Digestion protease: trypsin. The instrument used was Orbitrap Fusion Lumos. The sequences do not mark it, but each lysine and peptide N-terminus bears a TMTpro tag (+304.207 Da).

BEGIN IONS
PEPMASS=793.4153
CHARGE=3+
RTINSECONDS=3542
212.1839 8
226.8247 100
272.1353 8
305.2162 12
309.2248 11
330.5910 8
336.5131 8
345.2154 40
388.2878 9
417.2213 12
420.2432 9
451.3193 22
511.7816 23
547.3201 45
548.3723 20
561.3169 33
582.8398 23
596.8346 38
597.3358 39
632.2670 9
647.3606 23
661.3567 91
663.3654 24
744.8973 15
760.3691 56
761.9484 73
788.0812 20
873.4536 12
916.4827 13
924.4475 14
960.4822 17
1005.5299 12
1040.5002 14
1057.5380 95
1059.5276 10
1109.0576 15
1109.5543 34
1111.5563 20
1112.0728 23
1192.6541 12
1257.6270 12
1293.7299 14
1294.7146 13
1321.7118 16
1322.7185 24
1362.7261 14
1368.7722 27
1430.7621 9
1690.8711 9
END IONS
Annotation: 417.2213 = y(4), 760.3691 = y(7), 873.4536 = y(8), 960.4822 = y(9), 1057.5380 = y(10), 1257.6270 = y(12), 345.2154 = b(3)++, 511.7816 = b(6)++, 561.3169 = b(7)++, 1192.6541 = b(8), 596.8346 = b(8)++, 1321.7118 = b(9), 661.3567 = b(9)++, 272.1353 = y(2)-NH3, 1040.5002 = y(10)-NH3, 1005.5299 = b(6)-NH3, 744.8973 = b(11)-NH3++, 305.2162 = cleaved tag, 597.3358 = b(8)++ isotope, 1322.7185 = b(9) isotope
Ranked matches:
* RIDEFGVAEPSISQQGANR (99%)
Elemental formula: C95[13C]7H165N29[15N]2O34; Calculated monoisotopic mass: 2377.2311 Da; Precursor mass error: -2.9 ppm; Intensity explained: 48%; Bonds covered: 9 of 18; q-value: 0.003; Protein match: Protein translocase subunit SecD (secD, Q6MKZ2); Taxon: Bdellovibrio bacteriovorus; Measured neutral mass: 2377.224 Da; Termini: one end was not made by the enzyme